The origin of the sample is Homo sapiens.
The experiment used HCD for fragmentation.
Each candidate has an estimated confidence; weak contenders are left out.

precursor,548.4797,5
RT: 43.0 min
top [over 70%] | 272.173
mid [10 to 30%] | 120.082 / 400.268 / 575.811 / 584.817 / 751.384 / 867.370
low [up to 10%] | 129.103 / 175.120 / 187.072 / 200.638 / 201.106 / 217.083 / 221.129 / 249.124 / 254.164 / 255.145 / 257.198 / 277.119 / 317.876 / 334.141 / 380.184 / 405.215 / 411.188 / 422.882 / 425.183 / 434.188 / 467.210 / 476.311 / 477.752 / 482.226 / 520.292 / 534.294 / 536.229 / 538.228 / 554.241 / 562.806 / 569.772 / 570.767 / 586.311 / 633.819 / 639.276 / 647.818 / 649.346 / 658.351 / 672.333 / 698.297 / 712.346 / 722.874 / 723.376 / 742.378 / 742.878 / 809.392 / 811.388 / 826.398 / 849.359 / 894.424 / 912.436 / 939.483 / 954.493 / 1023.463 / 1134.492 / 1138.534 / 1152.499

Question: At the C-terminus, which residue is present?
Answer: That is arginine (R).

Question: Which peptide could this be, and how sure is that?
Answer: KKPPSEASELTFEGVPMTHSPTDPR
Posterior probability: 99%

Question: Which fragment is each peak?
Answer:
175.12 → y1
272.17 → y2
672.33 → y6
809.39 → y7
1138.53 → y10
569.77 → y10(2+)
380.18 → y10(3+)
647.82 → y12(2+)
257.20 → b2
129.10 → b2(2+)
954.49 → b9
477.75 → b9(2+)
534.29 → b10(2+)
584.82 → b11(2+)
658.35 → b12(2+)
722.87 → b13(2+)
751.38 → b14(2+)
254.16 → y2-18
255.15 → y2-17
575.81 → b11-18(2+)
649.35 → b12-18(2+)
742.38 → b14-18(2+)
187.07 → int(EG)
217.08 → int(SE)
221.13 → int(TF-28)
249.12 → int(TF)
277.12 → int(FE)
334.14 → int(FEG)
411.19 → int(PPSE)
467.21 → int(PMTH)
482.23 → int(PPSEA)
554.24 → int(PMTHS)
120.08 → immonium F
723.38 → b13(2+) iso1
742.88 → b14-18(2+) iso1

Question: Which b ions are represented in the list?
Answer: b2, b9, b10, b11, b12, b13 and b14.

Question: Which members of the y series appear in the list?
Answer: y1, y2, y6, y7, y10 and y12.

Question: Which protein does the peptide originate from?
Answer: Myosin light chain kinase 2, skeletal/cardiac muscle (MYLK2, Q9H1R3), residues 165 to 189.